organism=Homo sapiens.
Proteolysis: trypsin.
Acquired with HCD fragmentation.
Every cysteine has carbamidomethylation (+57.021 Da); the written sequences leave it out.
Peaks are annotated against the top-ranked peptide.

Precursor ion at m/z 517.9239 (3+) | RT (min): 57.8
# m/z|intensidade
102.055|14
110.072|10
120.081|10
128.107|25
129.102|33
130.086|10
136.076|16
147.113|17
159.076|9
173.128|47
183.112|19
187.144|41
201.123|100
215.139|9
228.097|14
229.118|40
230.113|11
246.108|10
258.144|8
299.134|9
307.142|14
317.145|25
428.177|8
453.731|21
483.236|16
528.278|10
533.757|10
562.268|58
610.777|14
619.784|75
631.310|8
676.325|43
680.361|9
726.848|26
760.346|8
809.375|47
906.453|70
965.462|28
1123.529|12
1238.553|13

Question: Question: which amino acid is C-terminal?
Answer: Lysine, K.

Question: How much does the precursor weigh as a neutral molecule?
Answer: 1550.750 Da, which is the difference m/z − 1.00728 multiplied by 3.

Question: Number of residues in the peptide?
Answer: Residues: 14.

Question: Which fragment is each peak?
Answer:
- 147.11: y1 +K
- 307.14: y2 +C
- 809.38: y6
- 965.46: y8 +GV
- 483.24: y8^2
- 533.76: y9^2 +T
- 1123.53: y10 +G
- 562.27: y10^2
- 1238.55: y11 +D
- 619.78: y11^2
- 676.33: y12^2 +I
- 726.85: y13^2 +T
- 201.12: b2 +VT
- 129.10: y1-H2O
- 130.09: y1-NH3
- 610.78: y11-H2O^2
- 183.11: b2-H2O
- 173.13: a2
- 159.08: internal GT
- 187.14: internal TI-CO
- 215.14: internal TI
- 229.12: internal ID
- 258.14: internal TGV

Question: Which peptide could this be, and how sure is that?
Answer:
1. VTIDGTGVSCRVCK [very strong, 99%]